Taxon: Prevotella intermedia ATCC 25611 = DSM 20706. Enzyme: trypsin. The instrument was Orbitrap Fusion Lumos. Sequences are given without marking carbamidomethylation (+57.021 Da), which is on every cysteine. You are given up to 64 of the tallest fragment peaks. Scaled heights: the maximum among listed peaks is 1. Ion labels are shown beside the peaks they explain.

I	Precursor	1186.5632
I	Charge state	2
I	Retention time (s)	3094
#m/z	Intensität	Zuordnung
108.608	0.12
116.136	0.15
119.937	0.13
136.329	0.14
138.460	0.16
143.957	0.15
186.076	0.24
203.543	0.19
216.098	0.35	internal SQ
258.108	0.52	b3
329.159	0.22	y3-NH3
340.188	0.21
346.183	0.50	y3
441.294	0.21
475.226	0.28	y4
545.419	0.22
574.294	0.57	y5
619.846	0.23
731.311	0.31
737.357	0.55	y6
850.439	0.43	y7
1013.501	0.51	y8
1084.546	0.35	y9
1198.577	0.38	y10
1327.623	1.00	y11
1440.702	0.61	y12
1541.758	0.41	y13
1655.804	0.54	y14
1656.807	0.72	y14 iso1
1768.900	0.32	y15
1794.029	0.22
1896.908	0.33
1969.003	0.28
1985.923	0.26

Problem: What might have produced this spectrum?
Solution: GAEMSQLNTIENAYLYVENGR
How sure: 99%

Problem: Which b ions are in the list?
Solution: b3.

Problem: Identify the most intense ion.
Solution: Identity of m/z 1327.623: y11 - the last 11 residues (ENAYLYVENGR), charge 1+.